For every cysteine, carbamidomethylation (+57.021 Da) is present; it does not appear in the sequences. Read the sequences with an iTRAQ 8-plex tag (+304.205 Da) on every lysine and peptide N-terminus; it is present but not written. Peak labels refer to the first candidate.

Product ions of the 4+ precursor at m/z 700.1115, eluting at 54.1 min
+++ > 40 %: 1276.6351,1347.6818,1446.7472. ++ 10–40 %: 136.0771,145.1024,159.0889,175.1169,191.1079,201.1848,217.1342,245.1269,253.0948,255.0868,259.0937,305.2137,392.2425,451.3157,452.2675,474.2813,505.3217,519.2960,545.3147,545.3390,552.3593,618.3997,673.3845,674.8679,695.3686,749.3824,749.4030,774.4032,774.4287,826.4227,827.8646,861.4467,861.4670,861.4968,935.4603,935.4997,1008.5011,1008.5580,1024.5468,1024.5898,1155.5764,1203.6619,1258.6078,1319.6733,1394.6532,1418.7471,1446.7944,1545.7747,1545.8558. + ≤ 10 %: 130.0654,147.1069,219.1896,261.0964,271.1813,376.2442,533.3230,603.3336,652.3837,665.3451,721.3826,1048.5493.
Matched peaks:
| m/z | ion |
|---|---|
| 175.1169 | y1 +R |
| 474.2813 | y3 +WI |
| 545.3147 | y4 +A |
| 673.3845 | y5 +Q |
| 774.4287 | y6 +T |
| 861.4670 | y7 +S |
| 1155.5764 | y9 +FF |
| 392.2425 | b1 +S |
| 505.3217 | b2 +L |
| 618.3997 | b3 +I |
| 1024.5468 | b7 |
| 1276.6351 | b9 +HD |
| 1347.6818 | b10 +A |
| 1446.7472 | b11 +V |
| 271.1813 | y2-NH3 |
| 1008.5011 | y18-NH3^2 |
| 1258.6078 | b9-H2O |
| 665.3451 | b10-H2O^2 |
| 1418.7471 | a11 |
| 217.1342 | PF-CO internal |
| 245.1269 | PF internal |
| 159.0889 | W immonium |
| 305.2137 | whole tag |
Candidates: {"SLIFSGDHDAVVPFFSTQAWIR": "confident, 99%"}
Elemental formula: C124[13C]7H193N32[15N]O35
Mass error: -13.3 ppm
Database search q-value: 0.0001
Residues whose order the peaks leave open: F4-D7, H8-D9, V12-P13, W20-I21

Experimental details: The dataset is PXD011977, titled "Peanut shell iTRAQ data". Taxon: Arachis hypogaea. Experimental condition: run type: fraction series; material: shell; extract: high-pH reversed-phase peptide fraction; itraq channels: mixed treatment conditions. Protein digestion was performed with trypsin. What were the spectra measured on? TripleTOF 5600.